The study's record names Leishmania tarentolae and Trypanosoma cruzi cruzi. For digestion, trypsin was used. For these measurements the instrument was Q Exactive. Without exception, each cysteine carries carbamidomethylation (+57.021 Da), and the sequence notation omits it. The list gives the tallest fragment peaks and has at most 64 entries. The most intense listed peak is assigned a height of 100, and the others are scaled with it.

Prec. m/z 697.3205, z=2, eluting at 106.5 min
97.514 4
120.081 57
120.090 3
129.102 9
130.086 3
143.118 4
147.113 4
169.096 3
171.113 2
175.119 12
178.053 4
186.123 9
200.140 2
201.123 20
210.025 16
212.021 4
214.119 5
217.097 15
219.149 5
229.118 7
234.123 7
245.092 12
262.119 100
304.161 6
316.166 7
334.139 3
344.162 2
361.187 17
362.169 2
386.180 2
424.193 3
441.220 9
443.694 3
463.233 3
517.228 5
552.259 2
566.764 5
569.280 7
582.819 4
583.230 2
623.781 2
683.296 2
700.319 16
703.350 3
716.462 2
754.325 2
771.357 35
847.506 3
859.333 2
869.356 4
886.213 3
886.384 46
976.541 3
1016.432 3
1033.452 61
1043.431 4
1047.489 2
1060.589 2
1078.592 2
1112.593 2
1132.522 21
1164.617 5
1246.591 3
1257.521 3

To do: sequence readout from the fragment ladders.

The neutral mass calculated from the precursor m/z 697.3205 and charge 2+ is 1392.626 Da.

Take water plus a proton (19.018) as the start and read the y series from the C-terminus:
y1 175.119: +156.101 = R
y2 304.161: +129.042 = E
y3 441.220: +137.059 = H
y4 569.280: +128.060 = Q
y5 700.319: +131.039 = M
y6 771.357: +71.038 = A
y7 886.384: +115.027 = D
y8 1033.452: +147.068 = F
y9 1132.522: +99.070 = V
From the final y ion to the full peptide (MH+): 261.11 = a gap, perhaps F + N

From a start of one proton (1.007), the b ions read from the N-terminal end:
b2 262.119: +261.112 = a gap, perhaps F + N
b3 361.187: +99.068 = V

Sequence with mass gaps: {261.112}VFDAMQHER.

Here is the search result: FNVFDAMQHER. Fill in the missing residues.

261.112 = FN (calculated 261.111)
Total: 1392.624 Da calculated, 1392.626 Da from the precursor.

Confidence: high, 99%
Peak labels:
F immonium: 120.081
y1: 175.119
int NV-CO: 186.123
int NV: 214.119
a2: 234.123
b2-NH3: 245.092
b2: 262.119
y2: 304.161
int FDA: 334.139
b3-NH3: 344.162
b3: 361.187
int VFD: 362.169
y6²⁺: 386.180
y3-NH3: 424.193
y3: 441.220
y7²⁺: 443.694
y8²⁺: 517.228
y9²⁺: 566.764
y4: 569.280
y10²⁺: 623.781
y5-NH3: 683.296
y5: 700.319
y6-NH3: 754.325
y6: 771.357
y7-NH3: 869.356
y7: 886.384
y8-NH3: 1016.432
y8: 1033.452
y9: 1132.522